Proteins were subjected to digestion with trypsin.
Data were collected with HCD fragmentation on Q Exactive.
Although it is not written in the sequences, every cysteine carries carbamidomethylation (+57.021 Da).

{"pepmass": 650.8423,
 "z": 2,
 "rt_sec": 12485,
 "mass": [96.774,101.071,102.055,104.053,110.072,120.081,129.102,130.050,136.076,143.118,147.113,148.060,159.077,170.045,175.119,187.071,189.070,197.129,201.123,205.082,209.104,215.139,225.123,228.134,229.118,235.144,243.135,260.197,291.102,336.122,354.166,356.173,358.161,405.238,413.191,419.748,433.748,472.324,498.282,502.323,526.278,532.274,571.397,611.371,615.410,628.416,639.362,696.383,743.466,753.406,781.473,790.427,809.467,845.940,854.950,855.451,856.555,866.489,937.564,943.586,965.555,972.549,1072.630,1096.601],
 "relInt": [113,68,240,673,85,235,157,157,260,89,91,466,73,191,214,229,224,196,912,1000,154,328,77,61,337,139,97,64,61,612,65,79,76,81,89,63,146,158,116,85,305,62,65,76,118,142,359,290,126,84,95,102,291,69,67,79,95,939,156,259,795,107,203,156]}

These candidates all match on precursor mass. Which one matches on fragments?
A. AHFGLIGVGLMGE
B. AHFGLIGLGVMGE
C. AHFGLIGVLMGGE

Candidate B.

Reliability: 99%
Fragment annotation:
y1 148.060
y2 205.082
y3 336.122
b2 209.104
b3 356.173
b4 413.191
b5 526.278
b6 639.362
b7 696.383
b8 809.467
b8^2+ 405.238
b9 866.489
b9^2+ 433.748
b10 965.555
b11 1096.601
y1-H2O 130.050
y2-H2O 187.071
a5 498.282
a8 781.473
a10 937.564
int. MG 189.070
int. GLG 228.134
immonium E 102.055
immonium M 104.053
immonium H 110.072
immonium F 120.081